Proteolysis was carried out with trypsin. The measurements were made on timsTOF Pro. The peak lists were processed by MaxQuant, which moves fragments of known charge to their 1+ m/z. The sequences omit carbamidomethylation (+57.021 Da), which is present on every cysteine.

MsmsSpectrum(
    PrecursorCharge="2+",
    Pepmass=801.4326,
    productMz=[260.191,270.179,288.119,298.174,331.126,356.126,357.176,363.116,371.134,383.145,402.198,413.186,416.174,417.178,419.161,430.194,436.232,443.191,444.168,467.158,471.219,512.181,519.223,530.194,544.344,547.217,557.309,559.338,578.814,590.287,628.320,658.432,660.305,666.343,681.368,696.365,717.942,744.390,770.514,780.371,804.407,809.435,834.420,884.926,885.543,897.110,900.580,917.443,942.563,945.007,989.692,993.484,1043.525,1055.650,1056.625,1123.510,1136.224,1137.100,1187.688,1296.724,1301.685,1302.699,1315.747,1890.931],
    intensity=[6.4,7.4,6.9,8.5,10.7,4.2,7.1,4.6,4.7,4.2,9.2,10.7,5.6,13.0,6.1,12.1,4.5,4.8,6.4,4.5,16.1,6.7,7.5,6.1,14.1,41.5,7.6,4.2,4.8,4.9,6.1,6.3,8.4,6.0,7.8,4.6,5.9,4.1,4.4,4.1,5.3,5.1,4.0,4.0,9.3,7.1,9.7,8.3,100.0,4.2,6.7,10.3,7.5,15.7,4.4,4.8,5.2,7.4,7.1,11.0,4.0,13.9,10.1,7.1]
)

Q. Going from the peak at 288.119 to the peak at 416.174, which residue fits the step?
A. A gap of 128.055 fits glutamine (Q), residue mass 128.059.

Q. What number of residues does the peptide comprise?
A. The peptide is 15 residues long.

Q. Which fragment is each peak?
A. y5 544.344 | y7 +II 770.514 | y8 +D 885.543 | y9 +G 942.563 | y10 +I 1055.650 | b3 +SAE 288.119 | b4 +Q 416.174 | b5 +M 547.217 | b6 +I 660.305 | y12-H2O 1296.724 | b5-NH3 530.194 | a5 519.223 | internal MIGD 417.178

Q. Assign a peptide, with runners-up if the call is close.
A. SAEQMIGDIINLGLK (confident)

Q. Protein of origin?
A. Synemin (SYNM, O15061), residues 721 to 735.

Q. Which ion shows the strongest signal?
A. m/z 942.563: y9, the last 9 residues (GDIINLGLK), charge 1+.